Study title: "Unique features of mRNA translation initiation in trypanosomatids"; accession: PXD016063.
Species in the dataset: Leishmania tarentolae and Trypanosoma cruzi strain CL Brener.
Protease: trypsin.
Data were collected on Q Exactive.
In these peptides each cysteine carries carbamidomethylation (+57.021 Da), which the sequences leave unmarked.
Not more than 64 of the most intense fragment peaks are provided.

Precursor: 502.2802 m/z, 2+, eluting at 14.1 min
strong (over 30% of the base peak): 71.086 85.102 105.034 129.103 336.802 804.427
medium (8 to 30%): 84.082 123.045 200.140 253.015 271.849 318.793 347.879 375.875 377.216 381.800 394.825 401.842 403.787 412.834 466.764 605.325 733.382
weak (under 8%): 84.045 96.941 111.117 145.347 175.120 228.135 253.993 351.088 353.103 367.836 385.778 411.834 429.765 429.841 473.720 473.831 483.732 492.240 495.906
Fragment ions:
175.120 → y1
377.216 → y3
492.240 → y4
605.325 → y5
733.382 → y6
804.427 → y7
466.764 → y8(2+)
200.140 → b2
84.045 → Imm-Q-NH3
84.082 → Imm-K-NH3
Possible peptides:
* AKAQIDTTR (0.99)
Modifications: none | Bonds covered: 7 of 8 | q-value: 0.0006 | Order not fixed by the main ion series: none